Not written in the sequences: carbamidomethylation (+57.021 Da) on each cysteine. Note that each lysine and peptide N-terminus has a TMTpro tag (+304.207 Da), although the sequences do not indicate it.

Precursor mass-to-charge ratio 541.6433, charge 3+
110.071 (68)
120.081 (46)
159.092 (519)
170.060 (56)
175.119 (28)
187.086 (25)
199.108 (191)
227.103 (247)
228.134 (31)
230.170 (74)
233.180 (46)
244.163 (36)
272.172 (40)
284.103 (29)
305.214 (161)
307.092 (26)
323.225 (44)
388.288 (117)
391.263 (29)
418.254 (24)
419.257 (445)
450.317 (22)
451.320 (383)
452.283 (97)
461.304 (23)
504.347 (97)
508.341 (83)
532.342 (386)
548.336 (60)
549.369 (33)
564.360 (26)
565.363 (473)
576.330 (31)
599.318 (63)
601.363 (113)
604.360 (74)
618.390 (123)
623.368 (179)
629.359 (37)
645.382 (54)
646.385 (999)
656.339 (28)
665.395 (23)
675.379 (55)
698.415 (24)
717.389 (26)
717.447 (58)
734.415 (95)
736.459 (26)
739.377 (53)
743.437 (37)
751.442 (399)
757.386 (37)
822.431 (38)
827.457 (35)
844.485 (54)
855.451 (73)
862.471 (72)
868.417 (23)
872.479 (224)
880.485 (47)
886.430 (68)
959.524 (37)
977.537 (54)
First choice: NLNPEWNK
Match probability: 99%
Modified residues: only the fixed ones
Calculated monoisotopic mass: 1621.9073 Da
Precursor error: +0.5 ppm
Matched intensity: 73%
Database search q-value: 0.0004
Residues the ladder does not order: none
Marked peaks: 159.092 imm W | 199.108 internal PE-CO | 227.103 internal PE | 228.134 internal LN | 305.214 tag ion | 391.263 a1 | 419.257 b1 | 451.320 y1 | 504.347 a2 | 532.342 b2 | 548.336 y2-NH3 | 565.363 y2 | 618.390 a3 | 629.359 b3-NH3 | 646.385 b3 | 734.415 y3-NH3 | 743.437 b4 | 751.442 y3 | 844.485 a5 | 855.451 b5-NH3 | 862.471 y4-H2O | 872.479 b5 | 880.485 y4 | 959.524 y5-H2O | 977.537 y5

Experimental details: Organism of origin: Rattus norvegicus. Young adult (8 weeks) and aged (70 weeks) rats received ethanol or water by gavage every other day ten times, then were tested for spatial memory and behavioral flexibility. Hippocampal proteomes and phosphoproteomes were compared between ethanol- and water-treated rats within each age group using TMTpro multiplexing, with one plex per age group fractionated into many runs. The sample: material: hippocampus; time: aged (70 weeks old at start); tmt mix: ethanol gavage and water gavage rats; fraction: 6. Digestion of the proteins employed trypsin. MS/MS acquired on Q Exactive HF.